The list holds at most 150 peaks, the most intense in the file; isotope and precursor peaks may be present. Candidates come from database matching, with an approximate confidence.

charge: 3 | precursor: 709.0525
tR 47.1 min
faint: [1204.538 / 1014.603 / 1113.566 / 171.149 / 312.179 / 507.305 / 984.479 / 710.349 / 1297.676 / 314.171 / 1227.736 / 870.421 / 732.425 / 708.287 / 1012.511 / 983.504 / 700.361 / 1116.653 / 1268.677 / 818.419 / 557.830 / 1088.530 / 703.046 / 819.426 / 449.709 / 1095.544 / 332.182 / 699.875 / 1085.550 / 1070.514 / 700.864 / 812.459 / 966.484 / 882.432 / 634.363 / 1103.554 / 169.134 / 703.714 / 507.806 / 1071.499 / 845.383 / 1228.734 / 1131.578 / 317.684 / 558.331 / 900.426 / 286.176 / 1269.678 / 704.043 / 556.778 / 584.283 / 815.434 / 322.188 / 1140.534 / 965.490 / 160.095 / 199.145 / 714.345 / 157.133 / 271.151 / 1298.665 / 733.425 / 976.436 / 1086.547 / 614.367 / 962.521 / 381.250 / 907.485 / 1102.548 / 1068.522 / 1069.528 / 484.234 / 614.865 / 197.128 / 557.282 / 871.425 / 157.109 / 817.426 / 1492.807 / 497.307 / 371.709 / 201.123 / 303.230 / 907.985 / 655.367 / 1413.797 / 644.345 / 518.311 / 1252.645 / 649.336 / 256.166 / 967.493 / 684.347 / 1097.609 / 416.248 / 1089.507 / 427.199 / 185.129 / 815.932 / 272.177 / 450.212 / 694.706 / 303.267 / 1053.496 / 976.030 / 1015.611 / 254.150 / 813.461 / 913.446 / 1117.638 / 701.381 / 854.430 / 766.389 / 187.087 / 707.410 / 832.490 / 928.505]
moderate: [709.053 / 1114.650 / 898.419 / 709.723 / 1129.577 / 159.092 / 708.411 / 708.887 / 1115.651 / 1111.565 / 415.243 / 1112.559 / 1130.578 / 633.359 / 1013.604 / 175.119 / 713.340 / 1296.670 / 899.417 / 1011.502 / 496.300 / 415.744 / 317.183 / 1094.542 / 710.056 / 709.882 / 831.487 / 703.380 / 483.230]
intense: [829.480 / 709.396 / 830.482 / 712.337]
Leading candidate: RNPDTQWITK(+56.03)PVHK(+56.03)HR (confidence 90%)
Modified residues: propionylation on K10 and propionylation on K14
Chemical formula: C95H149N31O25
Calculated mass: 2124.1341 Da
Intensity explained: 62%
Observed mass: 2124.136 Da
Explained peaks: 157.109 (y1-18) | 159.092 (immonium W) | 160.095 (immonium W 13C) | 169.134 (int. PV-28) | 175.119 (y1) | 197.128 (int. PV) | 271.151 (b2) | 286.176 (int. TK(+56.03)) | 312.179 (y2) | 317.183 (y4^2+) | 317.684 (y4^2+ 13C) | 322.188 (int. HK(+56.03)) | 381.250 (int. K(+56.03)PV) | 415.243 (y6^2+) | 415.744 (y6^2+ 13C) | 416.248 (y6^2+ 13C2) | 449.709 (b7^2+) | 450.212 (b7^2+ 13C) | 483.230 (b4) | 484.234 (b4 13C) | 496.300 (y3) | 497.307 (y3 13C) | 507.305 (y7^2+) | 507.806 (y7^2+ 13C) | 518.311 (int. K(+56.03)PVH) | 556.778 (b9^2+) | 557.282 (b9^2+ 13C) | 557.830 (y8^2+) | 558.331 (y8^2+ 13C) | 584.283 (b5) | 614.367 (y9^2+) | 614.865 (y9^2+ 13C) | 633.359 (y4) | 634.363 (y4 13C) | 655.367 (int. PVHK(+56.03)H) | 684.347 (a6) | 703.046 (prec-18^3+) | 703.380 (prec-17^3+) | 703.714 (prec-17^3+ 13C) | 704.043 (prec-17^3+ 13C2) | 707.410 (y10^2+) | 709.053 (prec^3+) | 712.337 (b6) | 713.340 (b6 13C) | 714.345 (b6 13C2) | 732.425 (y5) | 733.425 (y5 13C) | 812.459 (y6-17) | 813.461 (y6-17 13C) | 815.434 (b13^2+) | 815.932 (b13^2+ 13C) | 829.480 (y6) | 830.482 (y6 13C) | 831.487 (y6 13C2) | 832.490 (y6 13C3) | 870.421 (a7) | 871.425 (a7 13C) | 898.419 (b7) | 899.417 (b7 13C) | 900.426 (b7 13C2) | 907.485 (b14^2+) | 907.985 (b14^2+ 13C) | 983.504 (a8) | 1011.502 (b8) | 1012.511 (b8 13C) | 1013.604 (y7) | 1014.603 (y7 13C) | 1015.611 (y7 13C2) | 1094.542 (b9-18) | 1095.544 (b9-18 13C) | 1114.650 (y8) | 1115.651 (y8 13C) | 1116.653 (y8 13C2) | 1227.736 (y9) | 1228.734 (y9 13C) | 1268.677 (a10) | 1269.678 (a10 13C) | 1296.670 (b10) | 1297.676 (b10 13C)

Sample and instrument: Derived from Homo sapiens. The sample was digested using trypsin. These are HCD spectra acquired on Q Exactive HF.